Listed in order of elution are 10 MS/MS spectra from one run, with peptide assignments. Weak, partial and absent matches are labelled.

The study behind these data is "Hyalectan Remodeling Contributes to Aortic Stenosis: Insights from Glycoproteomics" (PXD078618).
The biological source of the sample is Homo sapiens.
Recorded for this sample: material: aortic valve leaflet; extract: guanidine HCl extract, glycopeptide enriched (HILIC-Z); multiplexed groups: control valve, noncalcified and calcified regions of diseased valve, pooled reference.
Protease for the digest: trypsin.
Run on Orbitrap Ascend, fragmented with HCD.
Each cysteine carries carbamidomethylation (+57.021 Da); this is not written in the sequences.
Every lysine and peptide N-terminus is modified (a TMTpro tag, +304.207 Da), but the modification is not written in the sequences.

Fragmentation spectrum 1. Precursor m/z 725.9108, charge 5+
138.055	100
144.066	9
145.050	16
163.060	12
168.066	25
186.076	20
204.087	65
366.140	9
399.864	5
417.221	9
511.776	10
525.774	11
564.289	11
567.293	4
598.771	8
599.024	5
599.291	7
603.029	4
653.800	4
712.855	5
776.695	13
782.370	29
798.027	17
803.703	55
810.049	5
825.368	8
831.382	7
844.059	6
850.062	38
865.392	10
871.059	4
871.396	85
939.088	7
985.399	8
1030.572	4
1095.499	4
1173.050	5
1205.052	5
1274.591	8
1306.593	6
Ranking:
1) RHEEGHM[+15.9949]LN[+1216.4229]CTCFGQGR (confidence 90%)
Chemical formula: C137[13C]7H230N34[15N]2O66S3
Organism: Homo sapiens
Fragment assignments: HexNAc fragment (138.055), HexNAc fragment (144.066), HexNAc-2H2O (168.066), HexNAc-H2O (186.076), HexNAc (204.087), HexHexNAc (366.140), b7+++ (399.864), y4 (417.221), b6++ (525.774), y5 (564.289), b7++ (599.291), Y0++++ (603.029), Y1++++ (653.800), b9++ (712.855), Y0+++ (803.703), y7 (825.368), Y1+++ (871.396), Y2+++ (939.088), y8 (985.399), Y0++ (1205.052), Y1++ (1306.593)

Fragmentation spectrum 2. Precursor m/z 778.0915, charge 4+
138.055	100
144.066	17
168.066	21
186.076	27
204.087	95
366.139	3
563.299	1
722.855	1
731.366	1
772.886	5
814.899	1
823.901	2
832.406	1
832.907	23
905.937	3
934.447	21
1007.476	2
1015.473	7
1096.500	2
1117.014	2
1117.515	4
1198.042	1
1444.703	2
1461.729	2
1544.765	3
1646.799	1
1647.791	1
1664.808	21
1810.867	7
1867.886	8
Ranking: unidentified

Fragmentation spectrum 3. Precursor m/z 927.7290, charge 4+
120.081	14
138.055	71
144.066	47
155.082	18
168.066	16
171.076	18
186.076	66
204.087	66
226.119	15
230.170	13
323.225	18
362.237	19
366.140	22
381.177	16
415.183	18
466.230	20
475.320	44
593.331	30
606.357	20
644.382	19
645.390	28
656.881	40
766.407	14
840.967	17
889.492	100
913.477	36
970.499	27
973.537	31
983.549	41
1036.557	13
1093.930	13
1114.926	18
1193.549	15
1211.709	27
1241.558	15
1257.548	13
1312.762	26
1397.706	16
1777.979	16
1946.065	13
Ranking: no reliable match

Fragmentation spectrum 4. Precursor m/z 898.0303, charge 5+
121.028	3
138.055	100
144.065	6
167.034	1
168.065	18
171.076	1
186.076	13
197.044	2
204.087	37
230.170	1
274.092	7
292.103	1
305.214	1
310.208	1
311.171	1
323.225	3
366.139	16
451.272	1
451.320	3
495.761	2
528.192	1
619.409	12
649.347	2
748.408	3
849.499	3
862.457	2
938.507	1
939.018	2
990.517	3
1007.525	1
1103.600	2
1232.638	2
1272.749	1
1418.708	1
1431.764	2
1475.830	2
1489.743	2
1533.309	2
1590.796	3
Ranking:
1) ADGTVNQIEGEATPVNLTEPAK plus an N-glycan near 1623 Da; its composition is open, taking the precursor as the M+1 isotope peak (confidence 90%)
Fragment assignments: HexNAc fragment (138.055), HexNAc fragment (144.065), HexNAc-2H2O (168.065), HexNAc-H2O (186.076), HexNAc (204.087), tag ion (305.214), y3++ (310.208), int PVN (311.171), HexHexNAc (366.139), y1 (451.320), Hex2HexNAc (528.192), y3 (619.409), b4 (649.347), b5 (748.408), y5 (849.499), b6 (862.457), b7 (990.517), b8 (1103.600), b9 (1232.638), y9 (1272.749), b11 (1418.708), Y0++ (1431.764), b12 (1489.743), Y1++ (1533.309), b13 (1590.796)

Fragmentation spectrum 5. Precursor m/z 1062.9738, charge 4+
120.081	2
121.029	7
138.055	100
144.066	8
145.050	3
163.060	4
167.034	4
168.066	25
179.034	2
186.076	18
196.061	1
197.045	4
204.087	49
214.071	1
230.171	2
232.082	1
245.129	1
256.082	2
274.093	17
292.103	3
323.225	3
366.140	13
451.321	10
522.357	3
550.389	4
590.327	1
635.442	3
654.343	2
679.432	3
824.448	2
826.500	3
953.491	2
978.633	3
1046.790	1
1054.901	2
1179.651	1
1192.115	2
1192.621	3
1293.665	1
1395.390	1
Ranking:
1) FSDGLESNSSTQFEVK with an N-glycan of about 1865 Da, composition not settled, taking the precursor as the M+1 isotope peak (confidence 90%)
Fragment assignments: Imm-F (120.081), HexNAc fragment (138.055), HexNAc fragment (144.066), HexNAc-2H2O (168.066), HexNAc-H2O (186.076), HexNAc (204.087), HexHexNAc (366.140), y1 (451.321), y2 (550.389), b3 (654.343), y3 (679.432), b5 (824.448), y4 (826.500), b6 (953.491), Y0++ (1192.115), Y0++ 13C (1192.621), Y1++ (1293.665)

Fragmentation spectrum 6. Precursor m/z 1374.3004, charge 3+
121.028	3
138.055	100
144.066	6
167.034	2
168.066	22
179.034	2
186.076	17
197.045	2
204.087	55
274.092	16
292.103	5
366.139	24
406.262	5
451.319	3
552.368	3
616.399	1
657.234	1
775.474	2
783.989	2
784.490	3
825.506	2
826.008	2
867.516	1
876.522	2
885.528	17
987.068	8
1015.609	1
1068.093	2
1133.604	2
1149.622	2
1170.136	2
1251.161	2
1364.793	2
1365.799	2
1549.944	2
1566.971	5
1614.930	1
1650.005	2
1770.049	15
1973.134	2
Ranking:
1) TPLTANITK plus an N-glycan near 2554 Da; its composition is open (confidence 90%)
Fragment assignments: HexNAc fragment (138.055), HexNAc fragment (144.066), HexNAc-2H2O (168.066), HexNAc-H2O (186.076), HexNAc (204.087), NeuAc-H2O (274.092), NeuAc (292.103), HexHexNAc (366.139), b1 (406.262), y1 (451.319), y2 (552.368), b3 (616.399), HexHexNAcNeuAc (657.234), Y0++ (783.989), Y0++ 13C (784.490), Y1++ (885.528), Y2++ (987.068), b7 (1015.609), Y3++ (1068.093), Y0 (1566.971), Y1 (1770.049), Y2 (1973.134)

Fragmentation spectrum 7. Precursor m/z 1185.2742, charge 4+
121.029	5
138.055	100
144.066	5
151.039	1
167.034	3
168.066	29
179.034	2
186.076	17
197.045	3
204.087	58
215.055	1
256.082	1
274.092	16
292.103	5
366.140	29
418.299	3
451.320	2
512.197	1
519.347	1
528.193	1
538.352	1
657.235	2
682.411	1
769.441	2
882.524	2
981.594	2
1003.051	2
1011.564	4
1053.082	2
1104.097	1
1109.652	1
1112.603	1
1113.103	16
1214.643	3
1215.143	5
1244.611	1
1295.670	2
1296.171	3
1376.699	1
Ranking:
1) ITYSIVQTN[+2715.9626]CSK (confidence 90%)
Chemical formula: C180[13C]14H319N25[15N]4O102S
Organism: Homo sapiens
Fragment assignments: HexNAc fragment (138.055), HexNAc fragment (144.066), HexNAc-2H2O (168.066), HexNAc-H2O (186.076), HexNAc (204.087), NeuAc-H2O (274.092), NeuAc (292.103), HexHexNAc (366.140), b1 (418.299), y1 (451.320), HexHexNAcFuc (512.197), b2 (519.347), Hex2HexNAc (528.193), y2 (538.352), HexHexNAcNeuAc (657.235), b3 (682.411), b4 (769.441), b5 (882.524), b6 (981.594), Y0++ (1011.564), b7 (1109.652), Y1++ (1113.103), Y2++ (1214.643), Y2++ 13C (1215.143), Y3++ (1295.670), Y3++ 13C (1296.171), Y4++ (1376.699)

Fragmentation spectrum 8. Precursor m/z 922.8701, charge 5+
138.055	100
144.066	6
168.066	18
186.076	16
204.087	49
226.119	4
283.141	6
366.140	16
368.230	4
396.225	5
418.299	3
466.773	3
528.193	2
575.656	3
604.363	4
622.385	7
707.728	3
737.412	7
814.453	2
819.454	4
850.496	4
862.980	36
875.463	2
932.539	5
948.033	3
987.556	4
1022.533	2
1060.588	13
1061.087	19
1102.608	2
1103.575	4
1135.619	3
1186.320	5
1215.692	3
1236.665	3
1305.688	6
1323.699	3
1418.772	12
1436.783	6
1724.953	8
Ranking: no confident match

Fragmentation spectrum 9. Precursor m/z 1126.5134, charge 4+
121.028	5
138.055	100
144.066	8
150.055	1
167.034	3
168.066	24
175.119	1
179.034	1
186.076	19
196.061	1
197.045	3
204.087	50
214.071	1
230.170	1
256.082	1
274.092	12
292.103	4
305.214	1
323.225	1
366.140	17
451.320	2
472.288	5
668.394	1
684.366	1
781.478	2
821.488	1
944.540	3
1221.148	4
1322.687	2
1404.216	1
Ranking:
1) TVYLYPNQTGLPDPLSR with an N-glycan of about 2264 Da, composition not settled, taking the precursor as the M+1 isotope peak (confidence 90%)
Fragment assignments: HexNAc fragment (138.055), HexNAc fragment (144.066), HexNAc-2H2O (168.066), y1 (175.119), HexNAc-H2O (186.076), HexNAc (204.087), tag ion (305.214), HexHexNAc (366.140), y4 (472.288), b3 (668.394), y6 (684.366), b4 (781.478), b5 (944.540), Y1++ (1221.148), Y2++ (1322.687)

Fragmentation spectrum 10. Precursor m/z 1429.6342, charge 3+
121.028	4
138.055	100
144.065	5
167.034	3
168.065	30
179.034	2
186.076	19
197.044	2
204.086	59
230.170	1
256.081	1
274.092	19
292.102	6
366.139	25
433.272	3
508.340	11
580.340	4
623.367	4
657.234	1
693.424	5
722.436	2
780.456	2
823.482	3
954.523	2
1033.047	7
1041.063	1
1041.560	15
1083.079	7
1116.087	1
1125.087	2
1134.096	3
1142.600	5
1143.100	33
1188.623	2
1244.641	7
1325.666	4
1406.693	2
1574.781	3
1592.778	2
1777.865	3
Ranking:
1) GAFISN[+2204.7724]FSMTVDGK (confidence 90%)
Chemical formula: C165[13C]14H286N24[15N]4O88S
Organism: Homo sapiens
Fragment assignments: HexNAc fragment (138.055), HexNAc fragment (144.065), HexNAc-2H2O (168.065), HexNAc-H2O (186.076), HexNAc (204.086), NeuAc-H2O (274.092), NeuAc (292.102), HexHexNAc (366.139), b2 (433.272), y2 (508.340), b3 (580.340), y3 (623.367), HexHexNAcNeuAc (657.234), b4 (693.424), y4 (722.436), b5 (780.456), y5 (823.482), y6 (954.523), b7 (1041.560), Y1++ (1143.100), y8 (1188.623), Y2++ (1244.641), Y3++ (1325.666), Y4++ (1406.693), b12 (1574.781)